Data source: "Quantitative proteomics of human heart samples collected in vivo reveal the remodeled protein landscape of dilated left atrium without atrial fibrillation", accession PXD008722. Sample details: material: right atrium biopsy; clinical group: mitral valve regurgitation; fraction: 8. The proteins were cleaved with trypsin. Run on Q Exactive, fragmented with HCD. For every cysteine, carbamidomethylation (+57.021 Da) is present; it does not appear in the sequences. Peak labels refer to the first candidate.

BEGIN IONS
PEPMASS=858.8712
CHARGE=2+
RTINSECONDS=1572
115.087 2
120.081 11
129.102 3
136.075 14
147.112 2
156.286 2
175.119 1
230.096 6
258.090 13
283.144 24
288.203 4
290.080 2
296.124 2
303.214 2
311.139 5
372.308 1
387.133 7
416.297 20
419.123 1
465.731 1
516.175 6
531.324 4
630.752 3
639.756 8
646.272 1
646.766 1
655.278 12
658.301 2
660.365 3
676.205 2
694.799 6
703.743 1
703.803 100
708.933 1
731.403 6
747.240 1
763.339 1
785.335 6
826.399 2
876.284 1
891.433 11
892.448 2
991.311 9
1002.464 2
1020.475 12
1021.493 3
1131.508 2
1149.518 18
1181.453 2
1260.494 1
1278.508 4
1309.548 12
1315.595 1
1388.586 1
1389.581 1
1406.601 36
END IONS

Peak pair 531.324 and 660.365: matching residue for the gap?
Here the gap is 129.041, a match for glutamate (E) with its residue mass of 129.043.

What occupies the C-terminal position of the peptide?
Lysine (K).

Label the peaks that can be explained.
147.112 y1; 303.214 y2; 416.297 y3; 531.324 y4; 660.365 y5; 731.403 y6; 891.433 y7; 1020.475 y8; 1149.518 y9; 1309.548 y10; 655.278 y10^2+; 1406.601 y11; 703.803 y11^2+; 785.335 y12^2+; 311.139 b2; 129.102 y1-H2O; 1002.464 y8-H2O; 1131.508 y9-H2O; 646.272 y10-H2O^2+; 646.766 y10-NH3^2+; 1388.586 y11-H2O; 1389.581 y11-NH3; 694.799 y11-H2O^2+; 283.144 a2; 230.096 int PC-CO; 258.090 int PC; 290.080 int CE; 387.133 int PCE; 419.123 int CEE; 516.175 int PCEE; 676.205 int PCEEC; 747.240 int PCEECA; 120.081 immonium F; 136.075 immonium Y

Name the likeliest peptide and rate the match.
FYPCEECAEDLRK
Estimated probability: 99%
Other possibilities: n/a

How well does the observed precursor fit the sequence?
Against the calculated m/z of 858.8714, the error is -0.3 ppm.

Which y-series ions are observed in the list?
y1, y2, y3, y4, y5, y6, y7, y8, y9, y10, y11 and y12.

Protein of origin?
FAD-linked sulfhydryl oxidase ALR (GFER, P55789), residues 139 to 151.